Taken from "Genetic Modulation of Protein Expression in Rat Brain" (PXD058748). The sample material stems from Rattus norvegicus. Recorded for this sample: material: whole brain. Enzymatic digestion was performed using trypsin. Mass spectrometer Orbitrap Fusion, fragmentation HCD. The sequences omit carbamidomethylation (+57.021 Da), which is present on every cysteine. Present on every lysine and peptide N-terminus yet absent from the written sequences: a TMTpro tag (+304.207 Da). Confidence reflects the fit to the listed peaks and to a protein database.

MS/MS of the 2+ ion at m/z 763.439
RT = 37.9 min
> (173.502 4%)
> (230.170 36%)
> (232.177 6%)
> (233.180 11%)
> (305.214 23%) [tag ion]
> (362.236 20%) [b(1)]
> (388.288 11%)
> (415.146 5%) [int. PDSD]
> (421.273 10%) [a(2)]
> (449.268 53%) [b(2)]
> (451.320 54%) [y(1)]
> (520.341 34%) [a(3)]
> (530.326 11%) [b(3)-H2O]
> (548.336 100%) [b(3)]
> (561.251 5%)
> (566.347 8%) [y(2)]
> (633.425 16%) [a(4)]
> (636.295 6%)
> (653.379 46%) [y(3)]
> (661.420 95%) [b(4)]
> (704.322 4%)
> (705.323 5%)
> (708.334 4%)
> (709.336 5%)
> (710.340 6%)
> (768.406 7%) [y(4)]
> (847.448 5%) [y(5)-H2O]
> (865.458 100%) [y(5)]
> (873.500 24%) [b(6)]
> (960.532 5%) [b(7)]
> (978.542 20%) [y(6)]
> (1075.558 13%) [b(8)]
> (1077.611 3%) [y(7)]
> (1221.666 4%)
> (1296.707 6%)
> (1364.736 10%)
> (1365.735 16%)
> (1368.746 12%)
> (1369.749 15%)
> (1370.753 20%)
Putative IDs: {"GSVLPDSDK": "99%"}
PTMs: only the fixed ones
Calculated mass: 1524.8645 Da
Intensity explained: 78%
Bond coverage: 8 of 8
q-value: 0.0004
Neutral mass: 1524.863 Da
Order not shown by the fragments: none